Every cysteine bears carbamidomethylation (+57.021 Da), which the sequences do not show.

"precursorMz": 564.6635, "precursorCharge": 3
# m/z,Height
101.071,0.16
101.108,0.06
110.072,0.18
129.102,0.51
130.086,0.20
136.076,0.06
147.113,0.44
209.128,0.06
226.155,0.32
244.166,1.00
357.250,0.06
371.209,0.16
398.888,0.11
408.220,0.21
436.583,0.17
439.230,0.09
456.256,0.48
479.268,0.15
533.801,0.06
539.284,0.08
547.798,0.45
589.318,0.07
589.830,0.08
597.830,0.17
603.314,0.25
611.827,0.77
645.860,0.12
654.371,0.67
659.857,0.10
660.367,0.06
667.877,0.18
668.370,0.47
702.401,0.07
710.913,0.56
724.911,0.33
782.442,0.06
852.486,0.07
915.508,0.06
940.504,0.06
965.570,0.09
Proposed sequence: RALDLTMRHQILPK
Assignment confidence: 99%
Precursor error: +1.3 ppm
Organism: Mus musculus
Labelled peaks:
m/z 101.071: Imm-Q
m/z 101.108: Imm-K
m/z 110.072: Imm-H
m/z 129.102: y1-H2O
m/z 130.086: y1-NH3
m/z 147.113: y1
m/z 226.155: y2-H2O
m/z 244.166: y2
m/z 357.250: y3
m/z 439.230: b4-NH3
m/z 456.256: b4
m/z 479.268: b8(2+)
m/z 539.284: b9-NH3(2+)
m/z 547.798: b9(2+)
m/z 603.314: b10-NH3(2+)
m/z 611.827: b10(2+)
m/z 659.857: b11-NH3(2+)
m/z 668.370: b11(2+)
m/z 724.911: b12(2+)
m/z 940.504: b8-NH3

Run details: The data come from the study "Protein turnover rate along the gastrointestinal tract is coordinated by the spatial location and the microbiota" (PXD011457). Organism of origin: Mus musculus. Enzyme: trypsin. Fragmentation mode: HCD.